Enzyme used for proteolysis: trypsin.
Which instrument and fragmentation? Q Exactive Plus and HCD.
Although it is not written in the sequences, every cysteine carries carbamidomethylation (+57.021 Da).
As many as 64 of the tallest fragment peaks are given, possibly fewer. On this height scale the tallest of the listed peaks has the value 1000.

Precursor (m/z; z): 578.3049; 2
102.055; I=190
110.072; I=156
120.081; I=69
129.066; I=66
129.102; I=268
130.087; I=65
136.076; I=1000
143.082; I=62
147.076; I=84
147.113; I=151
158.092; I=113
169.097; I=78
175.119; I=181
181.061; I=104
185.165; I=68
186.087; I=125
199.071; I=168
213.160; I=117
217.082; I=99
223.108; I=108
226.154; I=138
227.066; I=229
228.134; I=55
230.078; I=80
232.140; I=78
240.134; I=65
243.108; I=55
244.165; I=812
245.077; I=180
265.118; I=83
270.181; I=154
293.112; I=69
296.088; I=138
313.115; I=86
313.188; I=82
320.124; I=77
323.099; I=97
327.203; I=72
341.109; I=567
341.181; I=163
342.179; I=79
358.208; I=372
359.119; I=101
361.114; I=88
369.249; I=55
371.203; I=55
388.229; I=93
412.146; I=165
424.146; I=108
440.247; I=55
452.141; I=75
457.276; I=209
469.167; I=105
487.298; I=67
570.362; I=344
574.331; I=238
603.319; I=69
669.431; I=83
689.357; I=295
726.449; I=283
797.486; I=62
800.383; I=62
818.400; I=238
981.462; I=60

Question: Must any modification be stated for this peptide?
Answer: No, none.

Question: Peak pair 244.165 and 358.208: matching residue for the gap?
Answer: That is a gap of 114.043, so it matches asparagine (N) (residue mass 114.043).

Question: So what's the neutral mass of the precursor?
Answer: The m/z less the proton mass (1.00728), all multiplied by 2, is 1154.595 Da.

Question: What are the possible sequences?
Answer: EDNAGVIVNPK
Confidence: 99%
Lower-ranked matches: none

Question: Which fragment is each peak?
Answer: y1 (147.113) | y2 (244.165) | y3 (358.208) | y4 (457.276) | y5 (570.362) | y6 (669.431) | y7 (726.449) | y8 (797.486) | b2 (245.077) | b3 (359.119) | y1-H2O (129.102) | y1-NH3 (130.087) | y2-H2O (226.154) | y3-NH3 (341.181) | y4-NH3 (440.247) | b2-H2O (227.066) | b3-H2O (341.109) | b4-H2O (412.146) | b5-H2O (469.167) | a1 (102.055) | a2 (217.082) | int AG (129.066) | int NA-CO (158.092) | int VI-CO (185.165) | int NA (186.087) | int VI (213.160) | int AGV (228.134) | int DN (230.078) | int NAG (243.108) | int GVI (270.181) | int IVN (327.203) | int NAGV (342.179) | int GVIV (369.249)

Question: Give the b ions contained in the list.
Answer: b2 and b3.

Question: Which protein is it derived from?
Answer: Large ribosomal subunit protein uL14x/uL14z/uL14y (RPL23A, P49690), residues 99 to 109 (other genes whose proteins hold it: 2).

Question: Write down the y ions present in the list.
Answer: y1, y2, y3, y4, y5, y6, y7 and y8.

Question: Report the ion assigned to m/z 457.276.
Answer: m/z 457.276 represents y4, namely the last 4 residues (VNPK), charge 1+.